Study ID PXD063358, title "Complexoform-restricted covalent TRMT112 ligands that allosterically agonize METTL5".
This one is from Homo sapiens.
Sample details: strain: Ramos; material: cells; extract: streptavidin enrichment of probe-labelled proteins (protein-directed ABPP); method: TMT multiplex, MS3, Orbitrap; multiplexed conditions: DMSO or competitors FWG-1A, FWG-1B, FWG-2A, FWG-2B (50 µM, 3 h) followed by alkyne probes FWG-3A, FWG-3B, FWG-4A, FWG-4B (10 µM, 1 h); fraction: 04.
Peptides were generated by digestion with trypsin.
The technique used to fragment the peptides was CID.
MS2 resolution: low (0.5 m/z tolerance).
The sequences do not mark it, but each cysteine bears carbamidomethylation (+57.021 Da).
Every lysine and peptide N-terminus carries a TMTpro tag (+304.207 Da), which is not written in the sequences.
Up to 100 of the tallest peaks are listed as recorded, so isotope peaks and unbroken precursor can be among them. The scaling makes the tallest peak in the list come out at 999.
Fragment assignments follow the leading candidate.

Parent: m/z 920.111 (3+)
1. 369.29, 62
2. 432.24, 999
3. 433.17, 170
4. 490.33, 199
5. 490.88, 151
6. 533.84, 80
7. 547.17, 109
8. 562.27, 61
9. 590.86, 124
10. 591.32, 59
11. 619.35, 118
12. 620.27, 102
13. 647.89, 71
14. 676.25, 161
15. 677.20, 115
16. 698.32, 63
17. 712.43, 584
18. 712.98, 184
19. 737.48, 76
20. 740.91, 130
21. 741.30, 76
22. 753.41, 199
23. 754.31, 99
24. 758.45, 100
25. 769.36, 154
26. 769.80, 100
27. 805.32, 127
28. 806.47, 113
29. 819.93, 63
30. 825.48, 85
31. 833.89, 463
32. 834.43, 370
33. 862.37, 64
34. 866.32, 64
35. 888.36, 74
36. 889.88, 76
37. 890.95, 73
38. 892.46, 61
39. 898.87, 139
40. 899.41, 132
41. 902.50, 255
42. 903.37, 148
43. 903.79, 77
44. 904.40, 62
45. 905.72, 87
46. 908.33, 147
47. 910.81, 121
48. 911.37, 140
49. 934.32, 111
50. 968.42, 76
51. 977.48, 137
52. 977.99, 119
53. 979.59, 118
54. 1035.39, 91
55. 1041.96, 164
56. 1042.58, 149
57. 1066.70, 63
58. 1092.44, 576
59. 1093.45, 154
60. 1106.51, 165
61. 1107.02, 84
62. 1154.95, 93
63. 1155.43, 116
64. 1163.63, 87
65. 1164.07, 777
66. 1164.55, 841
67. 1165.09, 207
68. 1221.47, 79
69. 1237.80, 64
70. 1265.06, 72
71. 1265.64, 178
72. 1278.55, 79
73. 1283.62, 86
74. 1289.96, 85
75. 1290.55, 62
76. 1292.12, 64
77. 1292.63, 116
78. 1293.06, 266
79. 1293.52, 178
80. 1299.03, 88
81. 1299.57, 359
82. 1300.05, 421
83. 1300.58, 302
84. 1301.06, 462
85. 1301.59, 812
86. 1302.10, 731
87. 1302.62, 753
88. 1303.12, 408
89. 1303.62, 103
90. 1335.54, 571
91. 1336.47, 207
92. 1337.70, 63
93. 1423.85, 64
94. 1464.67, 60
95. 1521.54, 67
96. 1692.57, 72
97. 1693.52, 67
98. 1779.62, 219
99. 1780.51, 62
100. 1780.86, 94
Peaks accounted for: 432.24 (y4), 547.17 (y5 +D), 676.25 (y6 +E), 805.32 (y7 +E), 934.32 (y8 +E), 1035.39 (y9 +T), 1092.44 (y10 +G), 1221.47 (y11 +E), 1278.55 (y12 +G), 1335.54 (y13 +G), 1464.67 (y14 +E), 1521.54 (y15 +G), 1692.57 (y18 +GGG), 1779.62 (y19 +S), 737.48 (b1 +K), 369.29 (b1++), 979.59 (b3 +LE), 490.33 (b3++), 1066.70 (b4 +S), 533.84 (b4++), 562.27 (b5++ +G), 590.86 (b6++ +G), 1237.80 (b7 +G), 619.35 (b7++), 647.89 (b8++ +G), 1423.85 (b9 +E), 712.43 (b9++), 740.91 (b10++ +G), 769.36 (b11++ +G), 833.89 (b12++ +E), 862.37 (b13++ +G), 977.48 (b15++ +TE), 1041.96 (b16++ +E), 1106.51 (b17++ +E), 1164.55 (b18++ +D), 1293.06 (b21++ +GAE), 1163.63 (b6-NH3), 1283.62 (b21-H2O++), 433.17 (y4 iso1), 1093.45 (y10 iso1), 1336.47 (y13 iso1), 1693.52 (y18 iso1), 1780.51 (y19 iso1)
Likeliest peptide: KLESGGGGEGGEGTEEEDGAER
Chance of being right: 99%
Alternative assignments: none found
Modified residues: only the fixed ones
Theoretical neutral mass: 2757.3186 Da
Bonds covered: 18 of 21
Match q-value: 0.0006
Source protein: Protein arginine N-methyltransferase 6 (PRMT6, Q96LA8)
Observed mass: 2757.311 Da
Residues whose order the peaks leave open: L2-E3, G19-E21